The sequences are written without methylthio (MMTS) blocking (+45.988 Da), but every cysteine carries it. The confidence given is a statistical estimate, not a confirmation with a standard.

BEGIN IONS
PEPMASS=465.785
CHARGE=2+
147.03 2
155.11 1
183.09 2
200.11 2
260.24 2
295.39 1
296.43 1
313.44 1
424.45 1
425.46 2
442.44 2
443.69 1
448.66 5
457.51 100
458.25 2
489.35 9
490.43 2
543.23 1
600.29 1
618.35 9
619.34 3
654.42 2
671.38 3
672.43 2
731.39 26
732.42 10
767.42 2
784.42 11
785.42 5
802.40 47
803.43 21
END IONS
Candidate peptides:
* KALETQIK	0.99
Formula: C41H75N11O13 | Calculated monoisotopic mass: 929.5546 Da | Protein: Myosin heavy chain, muscle (BEMITA_LOCUS1370, A0A9P0A0Z4) | Position in protein: 1786-1793 | Protein's organism: Bemisia tabaci | Precursor neutral mass: 929.555 Da | Order not shown by the fragments: T5-Q6
Explained peaks: 183.09 b2-NH3, 200.11 b2, 260.24 y2, 442.44 b4, 489.35 y4, 490.43 y4 M+1, 618.35 y5, 619.34 y5 M+1, 671.38 b6, 731.39 y6, 732.42 y6 M+1, 784.42 b7, 802.40 y7, 803.43 y7 M+1

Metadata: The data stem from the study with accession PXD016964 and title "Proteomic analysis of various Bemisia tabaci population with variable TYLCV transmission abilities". Sample organism: Bemisia tabaci. Sample conditions: material: whole adult insects; medium: cotton seedlings. enzyme=trypsin. The instrument used was LTQ Orbitrap Velos. Low-resolution MS/MS; allow 0.5 m/z on fragment masses.